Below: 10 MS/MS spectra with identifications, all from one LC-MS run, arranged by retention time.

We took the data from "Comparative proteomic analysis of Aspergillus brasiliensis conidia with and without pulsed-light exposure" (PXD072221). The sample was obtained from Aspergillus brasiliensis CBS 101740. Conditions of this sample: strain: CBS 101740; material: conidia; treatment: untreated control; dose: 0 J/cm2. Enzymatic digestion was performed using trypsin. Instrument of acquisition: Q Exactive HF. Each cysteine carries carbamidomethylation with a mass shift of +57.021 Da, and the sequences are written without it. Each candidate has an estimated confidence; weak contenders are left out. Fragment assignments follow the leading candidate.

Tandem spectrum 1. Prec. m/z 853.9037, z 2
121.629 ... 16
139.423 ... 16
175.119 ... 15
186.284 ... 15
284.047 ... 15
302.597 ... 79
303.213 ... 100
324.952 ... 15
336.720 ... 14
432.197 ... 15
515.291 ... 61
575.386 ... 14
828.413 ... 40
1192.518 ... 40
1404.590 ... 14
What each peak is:
175.119: y1 +R
303.213: y2 +K
515.291: y4 +PD
828.413: y7 +PTD
1192.518: b10
1404.590: b12 +PD
Match: YSEQNEKPTDPDKR
Est. probability: 0.90
Formula: C71H111N21O28 | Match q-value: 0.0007

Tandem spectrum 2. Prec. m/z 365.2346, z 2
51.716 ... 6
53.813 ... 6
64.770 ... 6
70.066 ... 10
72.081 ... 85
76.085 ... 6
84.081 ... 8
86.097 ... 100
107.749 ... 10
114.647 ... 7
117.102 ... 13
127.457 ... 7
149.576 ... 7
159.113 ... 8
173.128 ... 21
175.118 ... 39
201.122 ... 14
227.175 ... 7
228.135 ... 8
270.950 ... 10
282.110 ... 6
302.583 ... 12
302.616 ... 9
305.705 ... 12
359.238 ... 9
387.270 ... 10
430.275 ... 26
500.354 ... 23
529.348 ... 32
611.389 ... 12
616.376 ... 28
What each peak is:
175.118: y1 +R
359.238: y3 +AL
430.275: y4 +A
529.348: y5 +V
616.376: y6 +S
201.122: b2 +LS
173.128: a2
72.081: imm. V
86.097: imm. L/I
Match: LSVAALR
Est. probability: 0.99
Formula: C32H60N10O9 | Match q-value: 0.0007

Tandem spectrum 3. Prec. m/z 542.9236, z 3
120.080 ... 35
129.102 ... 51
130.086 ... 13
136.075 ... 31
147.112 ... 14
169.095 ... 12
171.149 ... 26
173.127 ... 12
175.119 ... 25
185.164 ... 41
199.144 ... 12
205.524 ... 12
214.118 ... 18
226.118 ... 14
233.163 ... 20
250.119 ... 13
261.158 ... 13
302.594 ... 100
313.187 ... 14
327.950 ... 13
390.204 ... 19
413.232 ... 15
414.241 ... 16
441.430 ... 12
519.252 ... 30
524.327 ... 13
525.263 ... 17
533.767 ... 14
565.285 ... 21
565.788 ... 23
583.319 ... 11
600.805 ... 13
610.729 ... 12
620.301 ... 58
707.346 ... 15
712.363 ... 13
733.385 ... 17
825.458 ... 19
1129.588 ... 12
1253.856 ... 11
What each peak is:
175.119: y1 +R
519.252: y4 +ENT
620.301: y5 +T
733.385: y6 +L
199.144: b2 +VV
313.187: b3 +N
171.149: a2
136.075: imm. Y
Match: VVNYDDSTLTENTR
Est. probability: 0.99
Formula: C67H107N19O28 | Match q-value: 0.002

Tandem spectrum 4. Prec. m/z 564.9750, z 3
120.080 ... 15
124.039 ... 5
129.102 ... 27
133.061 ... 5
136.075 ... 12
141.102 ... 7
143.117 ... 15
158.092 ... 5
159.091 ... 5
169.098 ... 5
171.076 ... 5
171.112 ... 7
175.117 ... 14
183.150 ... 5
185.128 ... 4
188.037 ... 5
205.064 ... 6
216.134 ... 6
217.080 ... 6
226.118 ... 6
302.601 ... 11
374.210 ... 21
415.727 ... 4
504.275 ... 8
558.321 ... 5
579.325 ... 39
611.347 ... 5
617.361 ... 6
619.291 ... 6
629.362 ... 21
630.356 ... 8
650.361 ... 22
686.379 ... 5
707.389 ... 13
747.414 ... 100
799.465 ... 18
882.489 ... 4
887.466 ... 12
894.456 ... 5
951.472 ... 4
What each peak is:
175.117: y1 +R
579.325: y5
650.361: y6 +A
747.414: y7 +P
374.210: y7²⁺
894.456: y8 +M[Oxidation]
951.472: y9 +G
216.134: b2 +SK
558.321: b6
629.362: b7 +A
799.465: b9 +IG
158.092: y1-NH3
887.466: y9-CH4SO
611.347: b7-H2O
141.102: int. PA-CO
143.117: int. VA-CO
169.098: int. PA
171.112: int. VA
185.128: int. AI
205.064: int. GM[Oxidation]
226.118: int. PAG
136.075: imm. Y
Match: SKGSVVAIGM[Oxidation]PAGAYLR
Est. probability: 0.99
Formula: C74H125N21O22S | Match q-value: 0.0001

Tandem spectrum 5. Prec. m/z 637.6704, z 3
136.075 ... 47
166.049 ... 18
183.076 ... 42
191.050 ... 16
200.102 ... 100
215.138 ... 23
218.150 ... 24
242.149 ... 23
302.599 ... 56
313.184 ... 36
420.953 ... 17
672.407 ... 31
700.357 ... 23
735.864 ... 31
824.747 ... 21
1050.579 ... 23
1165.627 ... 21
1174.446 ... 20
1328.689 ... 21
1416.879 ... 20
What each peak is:
218.150: y2 +AK
672.407: y6
1050.579: y9 +SYK
1165.627: y10 +D
1328.689: y11 +Y
700.357: y12²⁺ +A
200.102: b2 +AQ
313.184: b3 +I
183.076: b2-NH3
242.149: int. QI
136.075: imm. Y
Match: AQIQAAYDSYKVNLQAK
Est. probability: 0.99
Formula: C85H135N23O27 | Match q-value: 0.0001

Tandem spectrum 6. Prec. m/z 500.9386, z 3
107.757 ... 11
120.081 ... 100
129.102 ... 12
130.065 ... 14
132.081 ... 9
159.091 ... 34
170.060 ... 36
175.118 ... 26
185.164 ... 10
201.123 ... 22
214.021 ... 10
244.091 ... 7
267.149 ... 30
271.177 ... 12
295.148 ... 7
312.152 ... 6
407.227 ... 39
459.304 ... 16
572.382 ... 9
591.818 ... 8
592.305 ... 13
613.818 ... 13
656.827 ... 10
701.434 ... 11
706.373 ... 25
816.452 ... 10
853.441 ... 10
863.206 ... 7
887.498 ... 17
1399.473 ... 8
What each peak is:
175.118: y1 +R
459.304: y4 +GVK
572.382: y5 +L
701.434: y6 +E
816.452: y7 +D
887.498: y8 +A
613.818: y11-NH3²⁺
Match: SGLQDIADELGVKR
Est. probability: 0.90
Formula: C63H109N19O23 | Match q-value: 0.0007

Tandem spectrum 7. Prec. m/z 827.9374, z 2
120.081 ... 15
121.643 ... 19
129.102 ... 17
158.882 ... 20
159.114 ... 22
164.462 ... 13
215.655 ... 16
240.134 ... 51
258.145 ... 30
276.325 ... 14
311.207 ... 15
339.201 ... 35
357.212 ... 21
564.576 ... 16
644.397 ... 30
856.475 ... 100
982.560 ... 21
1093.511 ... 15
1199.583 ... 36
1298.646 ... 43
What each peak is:
644.397: y6
856.475: y8 +PD
1199.583: y11 +NND
1298.646: y12 +V
258.145: b3 +VAS
357.212: b4 +V
129.102: y1-H2O
240.134: b3-H2O
339.201: b4-H2O
1093.511: b11-NH3
Match: VASVVNNDPDVGDLLK
Est. probability: 0.90
Formula: C71H119N19O26 | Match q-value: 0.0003

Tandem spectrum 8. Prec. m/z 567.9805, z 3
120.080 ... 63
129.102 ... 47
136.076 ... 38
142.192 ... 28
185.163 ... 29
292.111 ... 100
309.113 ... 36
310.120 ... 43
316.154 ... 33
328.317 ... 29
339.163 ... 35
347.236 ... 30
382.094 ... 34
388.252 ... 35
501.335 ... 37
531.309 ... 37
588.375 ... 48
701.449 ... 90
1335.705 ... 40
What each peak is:
388.252: y4
501.335: y5 +I
588.375: y6 +S
701.449: y7 +L
129.102: y1-H2O
339.163: b3-H2O
Match: EQVESSDLILSIGAIK
Est. probability: 0.90
Formula: C74H128N18O27 | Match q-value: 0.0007

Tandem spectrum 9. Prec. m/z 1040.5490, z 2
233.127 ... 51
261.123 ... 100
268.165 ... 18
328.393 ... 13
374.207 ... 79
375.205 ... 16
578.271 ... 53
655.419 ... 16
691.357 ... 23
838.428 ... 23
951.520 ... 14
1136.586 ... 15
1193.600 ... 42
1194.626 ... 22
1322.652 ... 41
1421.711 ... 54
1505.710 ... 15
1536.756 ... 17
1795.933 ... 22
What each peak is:
578.271: y5
691.357: y6 +I
838.428: y7 +F
951.520: y8 +L
1136.586: y10 +AN
1193.600: y11 +G
1322.652: y12 +E
1421.711: y13 +V
268.165: b3-H2O
233.127: int. PY-CO
261.123: int. PY
374.207: int. IPY
Match: ATIPYIVEGANLFITQDSK
Est. probability: 0.90
Formula: C95H150N22O30 | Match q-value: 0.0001

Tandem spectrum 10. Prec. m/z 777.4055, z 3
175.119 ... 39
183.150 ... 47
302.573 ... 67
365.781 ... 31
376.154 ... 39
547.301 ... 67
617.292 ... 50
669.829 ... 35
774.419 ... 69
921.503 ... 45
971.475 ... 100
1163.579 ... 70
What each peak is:
175.119: y1 +R
547.301: y5
774.419: y7 +NI
921.503: y8 +F
1163.579: y11 +NGA
971.475: b9
617.292: int. PYQLD
Match: VPGTPYQLDPVNGAFNIGAMIR
Est. probability: 0.90
Formula: C105H164N28O30S | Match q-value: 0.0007